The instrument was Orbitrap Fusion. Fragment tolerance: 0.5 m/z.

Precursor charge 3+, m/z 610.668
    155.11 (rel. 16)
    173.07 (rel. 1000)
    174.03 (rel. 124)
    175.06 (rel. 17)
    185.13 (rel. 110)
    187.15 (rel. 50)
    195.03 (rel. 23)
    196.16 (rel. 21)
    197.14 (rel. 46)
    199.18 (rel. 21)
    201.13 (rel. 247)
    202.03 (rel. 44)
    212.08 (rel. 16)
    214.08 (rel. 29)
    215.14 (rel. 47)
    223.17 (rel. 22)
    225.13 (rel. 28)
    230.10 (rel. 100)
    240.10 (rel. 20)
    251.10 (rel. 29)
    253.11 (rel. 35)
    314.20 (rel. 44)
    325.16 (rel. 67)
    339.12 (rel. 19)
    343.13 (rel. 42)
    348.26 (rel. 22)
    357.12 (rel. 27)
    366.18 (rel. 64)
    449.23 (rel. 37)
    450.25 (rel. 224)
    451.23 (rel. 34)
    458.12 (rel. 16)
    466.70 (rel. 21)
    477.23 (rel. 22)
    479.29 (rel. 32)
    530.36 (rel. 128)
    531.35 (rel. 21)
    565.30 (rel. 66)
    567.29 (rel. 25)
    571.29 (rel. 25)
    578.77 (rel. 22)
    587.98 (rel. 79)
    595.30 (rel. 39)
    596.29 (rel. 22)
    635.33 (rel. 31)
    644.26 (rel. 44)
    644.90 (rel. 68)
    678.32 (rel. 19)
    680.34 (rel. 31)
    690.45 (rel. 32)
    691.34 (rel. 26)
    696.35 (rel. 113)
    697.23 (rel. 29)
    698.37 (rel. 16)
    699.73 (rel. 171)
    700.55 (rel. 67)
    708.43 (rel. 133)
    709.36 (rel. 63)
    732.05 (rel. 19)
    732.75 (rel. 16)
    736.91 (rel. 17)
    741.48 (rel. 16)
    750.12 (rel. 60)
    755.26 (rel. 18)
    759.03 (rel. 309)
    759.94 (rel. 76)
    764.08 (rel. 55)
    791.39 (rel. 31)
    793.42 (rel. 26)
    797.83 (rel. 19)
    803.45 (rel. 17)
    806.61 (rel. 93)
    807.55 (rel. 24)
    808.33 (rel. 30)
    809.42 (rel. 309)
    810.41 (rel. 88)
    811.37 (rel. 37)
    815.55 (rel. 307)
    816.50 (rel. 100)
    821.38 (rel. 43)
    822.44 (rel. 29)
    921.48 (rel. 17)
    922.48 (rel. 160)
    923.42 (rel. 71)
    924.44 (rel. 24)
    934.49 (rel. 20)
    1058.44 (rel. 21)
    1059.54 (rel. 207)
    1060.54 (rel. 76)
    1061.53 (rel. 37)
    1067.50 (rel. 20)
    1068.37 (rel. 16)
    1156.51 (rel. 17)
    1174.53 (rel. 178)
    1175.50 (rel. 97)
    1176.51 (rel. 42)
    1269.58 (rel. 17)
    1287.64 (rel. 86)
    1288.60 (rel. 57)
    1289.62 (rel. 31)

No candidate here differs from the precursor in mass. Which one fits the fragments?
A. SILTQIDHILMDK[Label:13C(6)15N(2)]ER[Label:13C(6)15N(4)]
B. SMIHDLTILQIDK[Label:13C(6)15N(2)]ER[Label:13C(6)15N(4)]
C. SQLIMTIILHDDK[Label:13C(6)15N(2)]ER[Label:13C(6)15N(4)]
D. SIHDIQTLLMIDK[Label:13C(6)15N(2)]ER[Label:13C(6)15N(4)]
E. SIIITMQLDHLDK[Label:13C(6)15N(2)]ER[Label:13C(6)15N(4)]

A fits best. b and y ions that find a matching peak: 19 for A, 11 for B, 10 for C, 11 for D and 9 for E.

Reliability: 0.99
Annotated peaks:
y1	185.13
y3	450.25
y4	565.30
y5	696.35
y6	809.42
y7	922.48
y8	1059.54
y8²⁺	530.36
y9	1174.53
y9²⁺	587.98
y10	1287.64
y10²⁺	644.26
y11²⁺	708.43
y13²⁺	815.55
b2	201.13
y6-H2O	791.39
y13-H2O²⁺	806.61
a2	173.07
y12²⁺ or b13²⁺	759.03
y3 isotope	451.23
y5 isotope	697.23
y6 isotope	810.41
y7 isotope	923.42
y8 isotope	1060.54
y9 isotope	1175.50
y10 isotope	1288.60